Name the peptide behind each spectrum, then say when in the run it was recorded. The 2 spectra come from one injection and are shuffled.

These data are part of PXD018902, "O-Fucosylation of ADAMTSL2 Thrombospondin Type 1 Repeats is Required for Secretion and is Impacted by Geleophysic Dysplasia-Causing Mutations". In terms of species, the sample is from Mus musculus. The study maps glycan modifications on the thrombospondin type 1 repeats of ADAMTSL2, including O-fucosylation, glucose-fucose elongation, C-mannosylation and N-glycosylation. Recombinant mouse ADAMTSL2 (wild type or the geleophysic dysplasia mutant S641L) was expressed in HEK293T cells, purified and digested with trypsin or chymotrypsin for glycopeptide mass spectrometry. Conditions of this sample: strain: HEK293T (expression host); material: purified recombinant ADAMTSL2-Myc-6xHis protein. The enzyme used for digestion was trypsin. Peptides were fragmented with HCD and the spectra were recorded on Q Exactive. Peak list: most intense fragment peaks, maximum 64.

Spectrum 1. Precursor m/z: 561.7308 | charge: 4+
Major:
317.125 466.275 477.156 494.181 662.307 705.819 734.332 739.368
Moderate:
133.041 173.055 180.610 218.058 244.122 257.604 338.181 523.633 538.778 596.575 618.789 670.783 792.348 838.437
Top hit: C[Carbamidomethyl]GVC[Carbamidomethyl]QGDGSSC[Carbamidomethyl]THVTGN[Deamidated]YRK [98%]
Interpreted peaks: 133.04 = a1+ | 173.06 = internal GD | 218.06 = b2+ | 317.13 = b3+ | 338.18 = internal THV | 466.28 = y3+ | 477.16 = b4+ | 538.78 = y9++ | 618.79 = y10++ | 662.31 = y11++ | 705.82 = y12++ | 734.33 = y13++ | 739.37 = y6+ | 838.44 = y7+
tR = 13.2 min

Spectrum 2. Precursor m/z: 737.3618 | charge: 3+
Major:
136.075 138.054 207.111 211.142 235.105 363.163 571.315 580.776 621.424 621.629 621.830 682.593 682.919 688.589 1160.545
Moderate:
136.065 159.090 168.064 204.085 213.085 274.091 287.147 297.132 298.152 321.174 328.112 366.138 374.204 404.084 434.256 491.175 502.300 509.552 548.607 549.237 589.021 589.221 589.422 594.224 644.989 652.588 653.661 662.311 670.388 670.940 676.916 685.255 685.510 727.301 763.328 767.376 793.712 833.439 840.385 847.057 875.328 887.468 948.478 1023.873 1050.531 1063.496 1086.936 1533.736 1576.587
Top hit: AYQWKPLYPDDYVHISSK [99%]
Interpreted peaks: 136.08 = immonium Y | 159.09 = immonium W | 207.11 = a2+ | 211.14 = internal PL | 213.09 = internal PD | 235.11 = b2+ | 321.17 = y3+ | 328.11 = internal PDD | 363.16 = b3+ | 374.20 = internal PLY | 434.26 = y4+ | 491.18 = internal YPDD | 502.30 = internal KPLY | 549.24 = b4+ | 571.32 = y5+ | 580.78 = y10++ | 662.31 = y11++ | 670.39 = y6+ | 727.30 = internal PDDYVH | 767.38 = y13++ | 833.44 = y7+ | 887.47 = b7+ | 948.48 = y8+ | 1050.53 = b8+ | 1063.50 = y9+ | 1160.55 = y10+ | 1533.74 = y13+
tR = 21.8 min